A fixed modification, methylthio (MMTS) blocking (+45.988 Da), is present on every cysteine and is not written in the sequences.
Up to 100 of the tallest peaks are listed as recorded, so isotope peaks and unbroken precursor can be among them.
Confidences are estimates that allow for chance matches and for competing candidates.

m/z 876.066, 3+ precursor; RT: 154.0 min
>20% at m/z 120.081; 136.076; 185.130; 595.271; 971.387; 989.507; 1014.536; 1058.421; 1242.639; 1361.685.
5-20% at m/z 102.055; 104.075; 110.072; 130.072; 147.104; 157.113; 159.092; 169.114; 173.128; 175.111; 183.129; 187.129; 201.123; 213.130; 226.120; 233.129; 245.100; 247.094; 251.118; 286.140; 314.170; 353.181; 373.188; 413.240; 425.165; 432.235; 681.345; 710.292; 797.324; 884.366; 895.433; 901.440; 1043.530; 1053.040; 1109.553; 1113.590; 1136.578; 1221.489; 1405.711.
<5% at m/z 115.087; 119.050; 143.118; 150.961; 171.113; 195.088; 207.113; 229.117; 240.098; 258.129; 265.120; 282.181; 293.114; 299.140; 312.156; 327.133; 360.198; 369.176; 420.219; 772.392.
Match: VTFSSLHELVEYYSSSSDGLCTR [high, 99%]
Mods: only the fixed ones
Theoretical neutral mass: 2625.1727 Da
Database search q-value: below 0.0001
Source protein: Proto-oncogene tyrosine-protein kinase LCK (LCK, P42683)
Residues: 196-218
Taxon: Gallus gallus
Neutral mass: 2625.176 Da
Order not shown by the fragments: V1-T2, F3-H7, G19-L20, C21-R23
What each peak is: y3 (425.165); y5 (595.271); y6 (710.292); y7 (797.324); y8 (884.366); y9 (971.387); y10 (1058.421); y11 (1221.489); b2 (201.123); b7 (772.392); b8 (901.440); b9 (1014.536); b10 (1113.590); b11 (1242.639); b12 (1405.711); y2-NH3++ (130.072); a2 (173.128); internal-GL-CO (143.118); internal-GL (171.113); internal-VE (229.117); internal-EY-CO (265.120); internal-DGL (286.140); internal-EY (293.114); internal-YY-CO (299.140); internal-YY (327.133); imm(E) (102.055); imm(H) (110.072); imm(F) (120.081); imm(Y) (136.076)

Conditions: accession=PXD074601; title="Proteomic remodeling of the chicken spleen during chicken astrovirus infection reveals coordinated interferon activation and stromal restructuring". Sample: Gallus gallus. Sample details: strain: specific-pathogen-free White Leghorn; material: spleen; time: 4 days post-infection. The digestion used trypsin. MS used: Q Exactive.